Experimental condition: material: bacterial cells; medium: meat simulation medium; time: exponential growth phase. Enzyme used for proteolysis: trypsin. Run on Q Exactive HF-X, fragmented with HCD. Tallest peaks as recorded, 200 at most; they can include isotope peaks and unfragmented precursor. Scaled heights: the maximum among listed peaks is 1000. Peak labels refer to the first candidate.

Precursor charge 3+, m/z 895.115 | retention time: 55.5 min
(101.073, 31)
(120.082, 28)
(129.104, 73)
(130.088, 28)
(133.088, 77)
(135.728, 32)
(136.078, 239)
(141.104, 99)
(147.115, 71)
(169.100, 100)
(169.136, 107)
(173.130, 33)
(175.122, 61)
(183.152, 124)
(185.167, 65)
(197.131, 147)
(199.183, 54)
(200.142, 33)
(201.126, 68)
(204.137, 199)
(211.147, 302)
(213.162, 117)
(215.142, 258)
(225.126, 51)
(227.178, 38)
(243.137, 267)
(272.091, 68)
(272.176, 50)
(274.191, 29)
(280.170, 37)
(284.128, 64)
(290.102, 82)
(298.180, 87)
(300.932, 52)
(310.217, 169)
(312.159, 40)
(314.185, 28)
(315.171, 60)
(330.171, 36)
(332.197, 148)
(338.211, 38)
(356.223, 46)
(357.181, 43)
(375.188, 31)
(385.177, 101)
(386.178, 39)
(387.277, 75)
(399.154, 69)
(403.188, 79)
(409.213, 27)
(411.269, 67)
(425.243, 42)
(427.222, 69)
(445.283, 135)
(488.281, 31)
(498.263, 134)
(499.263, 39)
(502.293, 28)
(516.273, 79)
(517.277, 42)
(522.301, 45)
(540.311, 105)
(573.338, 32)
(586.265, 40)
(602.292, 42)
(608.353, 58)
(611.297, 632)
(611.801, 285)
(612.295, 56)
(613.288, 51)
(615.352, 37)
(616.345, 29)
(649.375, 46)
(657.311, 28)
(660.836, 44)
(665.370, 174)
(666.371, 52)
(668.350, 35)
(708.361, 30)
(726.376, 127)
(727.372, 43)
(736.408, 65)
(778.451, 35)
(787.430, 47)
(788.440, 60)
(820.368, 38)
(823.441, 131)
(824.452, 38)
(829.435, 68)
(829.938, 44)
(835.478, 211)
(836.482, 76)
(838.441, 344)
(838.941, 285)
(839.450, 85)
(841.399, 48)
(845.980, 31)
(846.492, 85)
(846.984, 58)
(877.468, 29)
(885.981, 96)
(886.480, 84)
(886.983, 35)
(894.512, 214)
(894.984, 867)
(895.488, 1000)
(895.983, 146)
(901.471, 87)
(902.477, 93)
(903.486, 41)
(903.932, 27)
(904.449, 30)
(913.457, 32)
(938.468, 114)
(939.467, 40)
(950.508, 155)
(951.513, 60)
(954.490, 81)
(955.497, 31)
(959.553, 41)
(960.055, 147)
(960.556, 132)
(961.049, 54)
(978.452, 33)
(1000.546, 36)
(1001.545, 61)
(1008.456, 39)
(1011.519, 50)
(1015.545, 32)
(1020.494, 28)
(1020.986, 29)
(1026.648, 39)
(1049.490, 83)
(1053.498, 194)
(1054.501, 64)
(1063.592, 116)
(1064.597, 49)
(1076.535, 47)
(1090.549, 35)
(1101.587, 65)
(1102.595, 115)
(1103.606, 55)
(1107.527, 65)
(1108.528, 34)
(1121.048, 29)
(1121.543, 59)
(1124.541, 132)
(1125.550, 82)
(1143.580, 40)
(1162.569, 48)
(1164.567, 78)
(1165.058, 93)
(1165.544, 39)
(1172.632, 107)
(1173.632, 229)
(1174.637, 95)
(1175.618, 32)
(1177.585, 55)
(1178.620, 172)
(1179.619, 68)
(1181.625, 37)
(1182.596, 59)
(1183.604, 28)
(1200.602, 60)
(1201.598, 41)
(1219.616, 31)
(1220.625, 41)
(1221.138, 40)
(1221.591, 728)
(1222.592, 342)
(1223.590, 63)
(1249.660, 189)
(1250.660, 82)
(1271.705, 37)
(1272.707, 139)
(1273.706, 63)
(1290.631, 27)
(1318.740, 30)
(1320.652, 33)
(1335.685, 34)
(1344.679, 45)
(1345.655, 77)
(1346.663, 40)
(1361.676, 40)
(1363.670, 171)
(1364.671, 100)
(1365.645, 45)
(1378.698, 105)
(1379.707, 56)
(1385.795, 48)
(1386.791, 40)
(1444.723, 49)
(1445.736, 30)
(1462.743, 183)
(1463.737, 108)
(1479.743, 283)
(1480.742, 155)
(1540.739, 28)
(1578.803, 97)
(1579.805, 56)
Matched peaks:
| m/z | ion |
|---|---|
| 175.122 | y1 |
| 274.191 | y2 |
| 387.277 | y3 |
| 649.375 | y5 |
| 736.408 | y6 |
| 823.441 | y7 |
| 938.468 | y8 |
| 1053.498 | y9 |
| 1124.541 | y10 |
| 1221.591 | y11 |
| 611.297 | y11(2+) |
| 1320.652 | y12 |
| 660.836 | y12(2+) |
| 1540.739 | y14 |
| 903.932 | y16(2+) |
| 1121.048 | y20(2+) |
| 1164.567 | y21(2+) |
| 243.137 | b2 |
| 356.223 | b3 |
| 1143.580 | b10 |
| 1200.602 | b11 |
| 1363.670 | b12 |
| 1462.743 | b13 |
| 602.292 | y11-H2O(2+) |
| 225.126 | b2-H2O |
| 338.211 | b3-H2O |
| 425.243 | b4-H2O |
| 1182.596 | b11-H2O |
| 1345.655 | b12-H2O |
| 1444.723 | b13-H2O |
| 215.142 | a2 |
| 272.091 | internal-DSS-H2O |
| 284.128 | internal-PAD |
| 290.102 | internal-DSS |
| 399.154 | internal-PADD |
| 120.082 | immonium F |
| 136.078 | immonium Y |
| 611.801 | y11(2+) iso1 |
| 939.467 | y8 iso1 |
| 1054.501 | y9 iso1 |
| 1121.543 | y20(2+) iso1 |
| 1125.550 | y10 iso1 |
| 1165.058 | y21(2+) iso1 |
| 1183.604 | b11-H2O iso1 |
| 1201.598 | b11 iso1 |
| 1222.592 | y11 iso1 |
| 1223.590 | y11 iso2 |
| 1346.663 | b12-H2O iso1 |
| 1364.671 | b12 iso1 |
| 1445.736 | b13-H2O iso1 |
| 1463.737 | b13 iso1 |
Ranking: {"ELISSLYAHEGYVPADDSSFDIVR": "99%"}
Modified residues: none
Explained intensity: 31%
Protein match: Phosphate/phosphite/phosphonate ABC transporter substrate-binding protein (RAK27_02665, A0AAW9JMC6)
Residues: 278-301
Species: Carnobacterium maltaromaticum
Measured neutral mass: 2682.323 Da
Order not fixed by the main ion series: E1-L2, S5-A8, H9-E10, F20-D21
Another precursor seems to contribute: IPVTEADLDGLGYLQGK (2+), giving y1 147.115, y2 204.137, b2 211.147, b3 310.217, y3 332.197, b4 411.269, y4 445.283, b5 540.311, y5 608.353, y6 665.370, b7 726.376, y7 778.451, y8 835.478, y9 950.508, b9 954.490, b10 1011.519, y10 1063.592, y11 1178.620, b12 1181.625, y12 1249.660, b13 1344.679, y13 1378.698, y14 1479.743